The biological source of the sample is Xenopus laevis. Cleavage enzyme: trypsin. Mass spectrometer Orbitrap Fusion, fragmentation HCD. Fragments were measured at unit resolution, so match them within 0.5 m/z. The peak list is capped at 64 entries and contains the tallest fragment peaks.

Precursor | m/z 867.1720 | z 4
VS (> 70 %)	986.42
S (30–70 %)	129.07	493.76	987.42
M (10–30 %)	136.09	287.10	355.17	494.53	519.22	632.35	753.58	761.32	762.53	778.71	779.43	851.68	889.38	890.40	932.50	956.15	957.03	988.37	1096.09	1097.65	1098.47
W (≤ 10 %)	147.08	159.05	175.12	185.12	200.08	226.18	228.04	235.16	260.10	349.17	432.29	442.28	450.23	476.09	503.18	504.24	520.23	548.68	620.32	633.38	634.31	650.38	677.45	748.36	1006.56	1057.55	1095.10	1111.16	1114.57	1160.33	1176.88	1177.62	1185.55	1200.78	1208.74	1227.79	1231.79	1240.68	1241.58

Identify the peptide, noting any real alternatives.
TGQYALYQNSHGWKPEQYSLQPGAEISAWR, firm

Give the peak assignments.
986.42 y9+
987.42 y9+ isotope
493.76 y9++
889.38 y8+
287.10 b3+
519.22 y4+
890.40 y8+ isotope
761.32 y6+
136.09 Y immonium
632.35 y5+
1240.68 b21++
634.31 b6+
175.12 y1+
450.23 b4+
1114.57 y10+
520.23 y4+ isotope
1111.16 b19-H2O++
503.18 b5-H2O+
432.29 y3+
260.10 y4++

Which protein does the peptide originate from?
Centrosomal protein 85kDa S homeolog (cep85.S, A0A8J0Q356), residues 196 to 225.